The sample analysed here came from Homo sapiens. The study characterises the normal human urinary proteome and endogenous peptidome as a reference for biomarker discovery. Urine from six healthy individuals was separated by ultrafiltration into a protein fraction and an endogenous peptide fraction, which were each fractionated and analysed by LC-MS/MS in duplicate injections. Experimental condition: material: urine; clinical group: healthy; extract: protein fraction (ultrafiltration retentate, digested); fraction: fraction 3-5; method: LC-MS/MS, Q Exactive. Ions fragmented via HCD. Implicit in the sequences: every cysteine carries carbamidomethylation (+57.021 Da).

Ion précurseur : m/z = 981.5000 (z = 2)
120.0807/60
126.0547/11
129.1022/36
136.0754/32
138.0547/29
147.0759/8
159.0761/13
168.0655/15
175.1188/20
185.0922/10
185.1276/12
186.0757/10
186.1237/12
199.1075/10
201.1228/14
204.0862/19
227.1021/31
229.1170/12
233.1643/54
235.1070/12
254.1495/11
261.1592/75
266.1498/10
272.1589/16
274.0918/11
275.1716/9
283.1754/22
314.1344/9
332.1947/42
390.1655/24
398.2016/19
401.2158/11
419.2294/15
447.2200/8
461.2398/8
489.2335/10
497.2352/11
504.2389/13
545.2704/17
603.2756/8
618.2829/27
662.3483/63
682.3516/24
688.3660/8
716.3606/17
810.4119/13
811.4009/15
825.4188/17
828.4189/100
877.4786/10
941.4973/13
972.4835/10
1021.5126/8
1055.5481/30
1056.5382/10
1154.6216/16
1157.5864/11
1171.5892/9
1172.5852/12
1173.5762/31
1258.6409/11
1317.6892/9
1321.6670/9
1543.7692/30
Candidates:
1. FLASPEYVNLPINGN(deam)GKQ	near certain, 98%
Modifications: deamidation on N15
Theoretical neutral mass: 1960.9894 Da
Precursor error: -2.0 ppm
Bonds covered: 13 of 17
Protein match: Glutathione S-transferase P (GSTP1, P09211)
Location: 193-210
Protein's organism: Homo sapiens
Assigned peaks:
120.0807/60 "Imm-F"
126.0547/11 "none"
129.1022/36 "none"
136.0754/32 "Imm-Y"
138.0547/29 "none"
147.0759/8 "y1"
159.0761/13 "int AS"
168.0655/15 "none"
175.1188/20 "none"
185.0922/10 "int SP"
185.1276/12 "int LA"
186.0757/10 "none"
186.1237/12 "int GK"
199.1075/10 "int PE-CO"
201.1228/14 "none"
204.0862/19 "none"
227.1021/31 "int PE"
229.1170/12 "none"
233.1643/54 "a2"
235.1070/12 "none"
254.1495/11 "int LAS-H2O"
261.1592/75 "b2"
266.1498/10 "none"
272.1589/16 "int LAS"
274.0918/11 "none"
275.1716/9 "y2"
283.1754/22 "none"
314.1344/9 "int SPE"
332.1947/42 "b3"
390.1655/24 "int PEY"
398.2016/19 "none"
401.2158/11 "b4-H2O"
419.2294/15 "b4"
447.2200/8 "y4"
461.2398/8 "none"
489.2335/10 "int PEYV"
497.2352/11 "int PINGN(deam)"
504.2389/13 "y5"
545.2704/17 "none"
603.2756/8 "int PEYVN"
618.2829/27 "y6"
662.3483/63 "none"
682.3516/24 "none"
688.3660/8 "none"
716.3606/17 "int PEYVNL"
810.4119/13 "none"
811.4009/15 "y8-NH3"
825.4188/17 "none"
828.4189/100 "y8"
877.4786/10 "none"
941.4973/13 "y9"
972.4835/10 "prec-H2O 2+"
1021.5126/8 "b9"
1055.5481/30 "y10"
1056.5382/10 "none"
1154.6216/16 "y11"
1157.5864/11 "none"
1171.5892/9 "none"
1172.5852/12 "none"
1173.5762/31 "none"
1258.6409/11 "none"
1317.6892/9 "y12"
1321.6670/9 "none"
1543.7692/30 "y14"